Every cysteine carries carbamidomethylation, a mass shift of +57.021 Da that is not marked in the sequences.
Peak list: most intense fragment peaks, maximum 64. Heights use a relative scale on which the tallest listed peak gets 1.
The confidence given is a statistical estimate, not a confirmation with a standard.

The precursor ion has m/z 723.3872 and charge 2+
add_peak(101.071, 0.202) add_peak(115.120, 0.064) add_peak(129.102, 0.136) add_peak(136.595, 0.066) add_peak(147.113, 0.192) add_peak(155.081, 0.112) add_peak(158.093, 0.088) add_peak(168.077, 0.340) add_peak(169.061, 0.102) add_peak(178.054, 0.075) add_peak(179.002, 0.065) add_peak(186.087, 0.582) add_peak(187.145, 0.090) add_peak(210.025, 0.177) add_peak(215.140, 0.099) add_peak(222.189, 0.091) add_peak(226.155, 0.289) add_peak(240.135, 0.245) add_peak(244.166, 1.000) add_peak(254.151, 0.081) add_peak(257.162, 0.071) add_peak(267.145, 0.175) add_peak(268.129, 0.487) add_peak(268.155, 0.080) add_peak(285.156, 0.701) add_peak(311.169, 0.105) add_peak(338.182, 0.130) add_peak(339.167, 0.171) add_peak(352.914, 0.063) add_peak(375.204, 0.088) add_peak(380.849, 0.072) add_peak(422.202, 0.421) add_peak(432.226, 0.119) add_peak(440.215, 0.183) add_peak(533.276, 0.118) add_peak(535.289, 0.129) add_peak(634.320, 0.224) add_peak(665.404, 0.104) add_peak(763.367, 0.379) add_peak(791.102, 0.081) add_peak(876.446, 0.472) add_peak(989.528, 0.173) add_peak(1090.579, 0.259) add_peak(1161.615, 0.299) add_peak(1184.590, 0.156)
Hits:
1) QGVATLLETTGMPK	0.99
PTMs: none; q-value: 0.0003; Observed mass: 1444.760 Da
Fragment matches:
y1 147.113
y2 244.166
y3 375.204
y4 432.226
y5 533.276
y6 634.320
y7 763.367
y8 876.446
y9 989.528
y10 1090.579
y11 1161.615
b2 186.087
b3 285.156
y1-H2O 129.102
y2-H2O 226.155
b2-H2O 168.077
b2-NH3 169.061
b3-H2O 267.145
b3-NH3 268.129
b4-H2O 338.182
b4-NH3 339.167
b5-NH3 440.215
b7-H2O 665.404
b12-H2O 1184.590
a1 101.071
a2 158.093
a3 257.162
TL-CO internal 187.145
TL internal 215.140

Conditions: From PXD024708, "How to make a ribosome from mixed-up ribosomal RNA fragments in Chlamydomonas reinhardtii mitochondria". The sample derives from Chlamydomonas reinhardtii. Digestion was done with trypsin. Instrument of acquisition: Q Exactive.